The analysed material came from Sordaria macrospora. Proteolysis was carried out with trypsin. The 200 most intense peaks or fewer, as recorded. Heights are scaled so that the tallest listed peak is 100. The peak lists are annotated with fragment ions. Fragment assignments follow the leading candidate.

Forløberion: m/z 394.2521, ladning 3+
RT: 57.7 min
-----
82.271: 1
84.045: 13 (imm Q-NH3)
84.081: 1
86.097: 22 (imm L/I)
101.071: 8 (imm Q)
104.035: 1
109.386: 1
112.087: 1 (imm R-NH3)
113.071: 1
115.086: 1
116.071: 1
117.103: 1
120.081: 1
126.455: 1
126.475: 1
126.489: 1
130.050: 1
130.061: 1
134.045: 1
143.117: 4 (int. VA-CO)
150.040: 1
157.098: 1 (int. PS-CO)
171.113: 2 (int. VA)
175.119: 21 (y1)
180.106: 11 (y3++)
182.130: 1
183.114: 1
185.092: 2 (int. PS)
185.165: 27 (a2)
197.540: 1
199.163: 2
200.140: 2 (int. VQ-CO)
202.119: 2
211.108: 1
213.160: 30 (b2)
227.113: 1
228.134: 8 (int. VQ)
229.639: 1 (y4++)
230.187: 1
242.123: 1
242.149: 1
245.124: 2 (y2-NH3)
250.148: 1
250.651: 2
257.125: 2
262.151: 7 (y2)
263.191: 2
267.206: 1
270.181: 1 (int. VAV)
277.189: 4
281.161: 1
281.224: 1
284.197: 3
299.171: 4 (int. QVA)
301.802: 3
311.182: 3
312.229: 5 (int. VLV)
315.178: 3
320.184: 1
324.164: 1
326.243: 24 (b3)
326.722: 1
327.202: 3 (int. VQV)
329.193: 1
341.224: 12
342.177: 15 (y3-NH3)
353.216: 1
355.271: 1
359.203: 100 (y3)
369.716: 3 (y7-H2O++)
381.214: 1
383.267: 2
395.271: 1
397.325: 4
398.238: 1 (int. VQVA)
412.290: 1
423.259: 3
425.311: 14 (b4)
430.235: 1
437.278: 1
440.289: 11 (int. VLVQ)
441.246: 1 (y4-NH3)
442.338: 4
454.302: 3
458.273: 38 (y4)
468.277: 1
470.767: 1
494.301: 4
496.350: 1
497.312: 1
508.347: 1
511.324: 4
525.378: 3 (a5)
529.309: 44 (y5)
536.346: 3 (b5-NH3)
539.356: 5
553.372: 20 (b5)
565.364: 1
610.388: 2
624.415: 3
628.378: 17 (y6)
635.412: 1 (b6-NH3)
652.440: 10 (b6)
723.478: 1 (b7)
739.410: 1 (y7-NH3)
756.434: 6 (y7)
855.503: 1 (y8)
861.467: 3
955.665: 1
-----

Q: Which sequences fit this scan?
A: IVLVQVAVPSR
Est. probability: 99%
Other possibilities: nothing close

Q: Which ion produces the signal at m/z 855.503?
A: Peak m/z 855.503 -> y8: the last 8 residues (VQVAVPSR), charge 1+.